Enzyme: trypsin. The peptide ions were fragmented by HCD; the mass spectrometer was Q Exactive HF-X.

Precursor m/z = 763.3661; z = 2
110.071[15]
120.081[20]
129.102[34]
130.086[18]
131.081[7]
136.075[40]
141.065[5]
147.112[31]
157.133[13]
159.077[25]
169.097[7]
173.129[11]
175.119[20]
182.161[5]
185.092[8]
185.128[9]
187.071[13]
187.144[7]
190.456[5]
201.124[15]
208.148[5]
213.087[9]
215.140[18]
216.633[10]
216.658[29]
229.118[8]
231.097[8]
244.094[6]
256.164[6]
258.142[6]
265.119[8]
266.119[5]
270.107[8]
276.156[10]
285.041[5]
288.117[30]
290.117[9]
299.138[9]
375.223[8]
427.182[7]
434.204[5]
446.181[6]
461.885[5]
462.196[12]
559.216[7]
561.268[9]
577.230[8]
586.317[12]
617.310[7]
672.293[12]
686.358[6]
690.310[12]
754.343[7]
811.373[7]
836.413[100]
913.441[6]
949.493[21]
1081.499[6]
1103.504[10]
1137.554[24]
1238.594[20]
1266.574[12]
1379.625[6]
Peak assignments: 147.112 y1; 276.156 y2; 375.223 y3; 836.413 y7; 949.493 y8; 1137.554 y10; 1238.594 y11; 159.077 b2; 288.117 b3; 446.181 b5; 577.230 b6; 690.310 b7; 1379.625 b13; 129.102 y1-H2O; 130.086 y1-NH3; 258.142 y2-H2O; 141.065 b2-H2O; 270.107 b3-H2O; 559.216 b6-H2O; 672.293 b7-H2O; 131.081 a2; 754.343 prec-H2O++; 185.092 int(PS); 187.071 int(GE); 201.124 int(VE-CO); 213.087 int(ET-H2O); 229.118 int(VE); 231.097 int(ET); 290.117 int(TGM); 462.196 int(PSNY); 561.268 int(PSNYV); 136.075 imm Y
Likeliest peptide: TGETGMLPSNYVEK [confident]
Modified residues: none; Formula: C65H104N16O24S; Explained intensity: 64%; Backbone bonds with an ion: 9 of 13; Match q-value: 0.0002; Observed mass: 1524.718 Da